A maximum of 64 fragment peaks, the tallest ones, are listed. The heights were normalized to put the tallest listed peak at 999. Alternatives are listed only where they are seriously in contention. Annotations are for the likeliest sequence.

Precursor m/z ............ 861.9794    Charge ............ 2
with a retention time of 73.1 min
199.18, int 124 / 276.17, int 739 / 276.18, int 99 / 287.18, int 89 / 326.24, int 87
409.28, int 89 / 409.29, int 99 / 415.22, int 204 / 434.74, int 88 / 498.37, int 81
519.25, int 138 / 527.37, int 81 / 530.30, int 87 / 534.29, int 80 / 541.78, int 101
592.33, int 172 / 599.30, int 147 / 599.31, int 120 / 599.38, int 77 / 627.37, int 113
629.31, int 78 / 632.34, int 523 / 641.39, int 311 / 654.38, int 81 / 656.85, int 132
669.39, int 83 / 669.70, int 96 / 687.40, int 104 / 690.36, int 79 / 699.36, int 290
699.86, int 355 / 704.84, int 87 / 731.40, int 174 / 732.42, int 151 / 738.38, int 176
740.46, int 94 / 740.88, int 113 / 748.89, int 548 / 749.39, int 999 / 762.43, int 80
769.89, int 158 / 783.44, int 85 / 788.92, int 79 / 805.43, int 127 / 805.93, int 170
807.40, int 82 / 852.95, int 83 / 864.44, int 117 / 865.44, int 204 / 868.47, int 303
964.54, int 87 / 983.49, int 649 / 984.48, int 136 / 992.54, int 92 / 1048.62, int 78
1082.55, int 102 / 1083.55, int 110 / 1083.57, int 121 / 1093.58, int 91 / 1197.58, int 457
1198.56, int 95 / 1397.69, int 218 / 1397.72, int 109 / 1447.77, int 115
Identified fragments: {"y2 +TR": 276.17, "y4 +QD": 519.25, "y5 +L": 632.34, "y6 +V": 731.40, "y7 +H": 868.47, "y7++": 434.74, "y8 +D": 983.49, "y9 +V": 1082.55, "y9++": 541.78, "y10 +D": 1197.58, "y10++": 599.30, "y12 +SL": 1397.69, "y12++": 699.36, "y13++ +V": 748.89, "y14++ +I": 805.43, "b3 +LIV": 326.24, "b6 +SLD": 641.39, "b7 +V": 740.46, "b9 +DH": 992.54, "b13": 1447.77, "y12-H2O++": 690.36, "a2": 199.18, "a9": 964.54, "int. VSLD": 415.22, "y12++ 13C": 699.86, "y14++ 13C": 805.93, "y9 13C": 1083.55}
Peptide: LIVSLDVDHVLQDTR
P(correct): 0.99
Chemical formula: C75H127N21O25
Intensity explained: 57%
Bonds covered: 11 of 14
Neutral mass: 1721.944 Da
Order not shown by the fragments: S4-L5, Q12-D13, T14-R15

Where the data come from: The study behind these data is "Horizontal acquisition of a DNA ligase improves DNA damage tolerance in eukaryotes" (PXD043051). The sample analysed here came from Adineta vaga. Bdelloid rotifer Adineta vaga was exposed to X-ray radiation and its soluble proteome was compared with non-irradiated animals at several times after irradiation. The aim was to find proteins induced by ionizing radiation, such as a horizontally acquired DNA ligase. Sample conditions: material: whole animal soluble protein extract. Peptides were generated by digestion with trypsin. The instrument in this experiment was timsTOF Pro.